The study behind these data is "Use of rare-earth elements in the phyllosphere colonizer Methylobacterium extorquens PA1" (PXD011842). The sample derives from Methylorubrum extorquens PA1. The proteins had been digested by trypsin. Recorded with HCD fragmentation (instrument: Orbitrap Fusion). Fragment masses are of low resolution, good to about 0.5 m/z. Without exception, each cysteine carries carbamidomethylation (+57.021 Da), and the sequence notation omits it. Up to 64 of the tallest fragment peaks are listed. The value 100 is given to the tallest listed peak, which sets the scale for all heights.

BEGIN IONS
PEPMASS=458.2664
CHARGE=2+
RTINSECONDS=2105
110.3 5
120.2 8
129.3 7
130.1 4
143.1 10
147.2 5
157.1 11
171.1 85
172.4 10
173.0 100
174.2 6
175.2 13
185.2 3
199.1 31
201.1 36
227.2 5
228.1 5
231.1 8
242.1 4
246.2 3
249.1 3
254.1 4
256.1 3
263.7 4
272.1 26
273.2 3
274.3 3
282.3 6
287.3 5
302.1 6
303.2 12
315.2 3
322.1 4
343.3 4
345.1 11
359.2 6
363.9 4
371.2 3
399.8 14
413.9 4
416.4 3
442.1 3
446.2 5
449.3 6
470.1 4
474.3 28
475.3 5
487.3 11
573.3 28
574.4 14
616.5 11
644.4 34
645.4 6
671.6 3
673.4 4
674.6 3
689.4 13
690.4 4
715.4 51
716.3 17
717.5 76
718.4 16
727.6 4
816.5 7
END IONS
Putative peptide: SLAAVEAVR
Probability correct: 0.99
Modifications: none
Formula: C39H70N12O13
Theoretical neutral mass: 914.5185 Da
Mass error: -0.3 ppm
Bonds covered: 6 of 8
Species: Methylorubrum extorquens
Peak assignments:
* 175.2 = y1
* 345.1 = y3
* 474.3 = y4
* 573.3 = y5
* 644.4 = y6
* 715.4 = y7
* 201.1 = b2
* 272.1 = b3
* 343.3 = b4
* 157.1 = y1-H2O
* 254.1 = b3-H2O
* 173.0 = a2
* 315.2 = a4
* 449.3 = prec-H2O^2+
* 475.3 = y4 13C
* 645.4 = y6 13C
* 716.3 = y7 13C